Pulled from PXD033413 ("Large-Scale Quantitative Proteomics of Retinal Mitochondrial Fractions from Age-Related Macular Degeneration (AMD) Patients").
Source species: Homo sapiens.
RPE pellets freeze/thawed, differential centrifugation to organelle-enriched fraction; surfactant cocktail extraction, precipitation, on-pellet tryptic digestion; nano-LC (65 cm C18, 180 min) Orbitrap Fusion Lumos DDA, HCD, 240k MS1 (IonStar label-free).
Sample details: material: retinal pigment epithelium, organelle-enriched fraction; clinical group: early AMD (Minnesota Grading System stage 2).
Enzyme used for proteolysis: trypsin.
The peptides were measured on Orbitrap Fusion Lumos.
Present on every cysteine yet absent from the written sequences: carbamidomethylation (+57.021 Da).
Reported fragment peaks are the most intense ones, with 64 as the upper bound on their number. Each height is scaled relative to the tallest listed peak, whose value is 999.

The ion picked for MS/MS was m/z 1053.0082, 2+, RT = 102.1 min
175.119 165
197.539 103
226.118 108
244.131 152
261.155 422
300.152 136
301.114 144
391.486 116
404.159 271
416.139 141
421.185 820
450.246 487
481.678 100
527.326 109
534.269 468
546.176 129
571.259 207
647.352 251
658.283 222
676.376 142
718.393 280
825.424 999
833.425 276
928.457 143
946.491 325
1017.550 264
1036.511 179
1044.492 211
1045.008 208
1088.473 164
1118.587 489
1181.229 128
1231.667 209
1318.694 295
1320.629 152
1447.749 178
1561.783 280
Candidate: DANDKNESLTALDALICNK [high]
Modifications: only the fixed ones
Error: -4.2 ppm
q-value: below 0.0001
Protein's organism: Homo sapiens
Residues whose order the peaks leave open: D1-N3, N18-K19
Fragment assignments: {"421.185": "y3", "1118.587": "y10", "534.269": "y4", "261.155": "y2", "946.491": "y8", "1318.694": "y12", "718.393": "y6", "1561.783": "y14", "833.425": "y7", "404.159": "y3-NH3", "1017.550": "y9", "647.352": "y5", "658.283": "b6", "1044.492": "precursor-NH3^2+", "1231.667": "y11", "571.259": "b11-H2O^2+", "1447.749": "y13", "1088.473": "b10", "244.131": "y2-NH3", "301.114": "b3", "416.139": "b4", "300.152": "ALD internal"}